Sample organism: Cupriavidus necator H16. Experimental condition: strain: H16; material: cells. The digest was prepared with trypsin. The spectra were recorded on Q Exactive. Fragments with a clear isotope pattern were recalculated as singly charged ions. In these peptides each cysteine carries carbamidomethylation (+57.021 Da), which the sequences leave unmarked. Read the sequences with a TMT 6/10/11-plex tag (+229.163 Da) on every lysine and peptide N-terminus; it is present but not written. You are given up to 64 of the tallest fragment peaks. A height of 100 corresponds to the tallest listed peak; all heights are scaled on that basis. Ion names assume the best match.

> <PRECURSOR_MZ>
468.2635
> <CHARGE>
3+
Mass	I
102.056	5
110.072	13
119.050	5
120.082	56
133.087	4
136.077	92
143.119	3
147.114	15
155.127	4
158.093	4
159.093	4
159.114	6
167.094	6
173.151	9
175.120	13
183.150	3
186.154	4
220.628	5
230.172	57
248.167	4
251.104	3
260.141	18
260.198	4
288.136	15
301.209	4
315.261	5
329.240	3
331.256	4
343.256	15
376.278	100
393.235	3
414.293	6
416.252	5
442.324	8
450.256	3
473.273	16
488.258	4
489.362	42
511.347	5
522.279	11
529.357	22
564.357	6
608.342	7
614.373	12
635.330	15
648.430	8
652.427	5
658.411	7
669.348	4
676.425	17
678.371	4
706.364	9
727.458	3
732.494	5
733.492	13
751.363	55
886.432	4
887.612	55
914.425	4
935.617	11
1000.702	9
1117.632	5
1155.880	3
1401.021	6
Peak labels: [(376.278, "y1 +K"), (489.362, "y2 +L"), (652.427, "y3 +Y"), (416.252, "b1 +W"), (473.273, "b2 +G"), (751.363, "b4 +YD"), (914.425, "b5 +Y"), (608.342, "a3"), (886.432, "a5"), (136.077, "immonium Y"), (159.093, "immonium W"), (230.172, "whole tag")]
Top hit: WGYDYLK
P(correct): 0.98
Chemical formula: C63[13C]8H101N11[15N]2O16; Theoretical neutral mass: 1401.7698 Da; Share of listed intensity explained: 45%; Cleavages seen: 5 of 6; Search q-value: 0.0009; Measured neutral mass: 1401.769 Da; Order not fixed by the main ion series: Y3-D4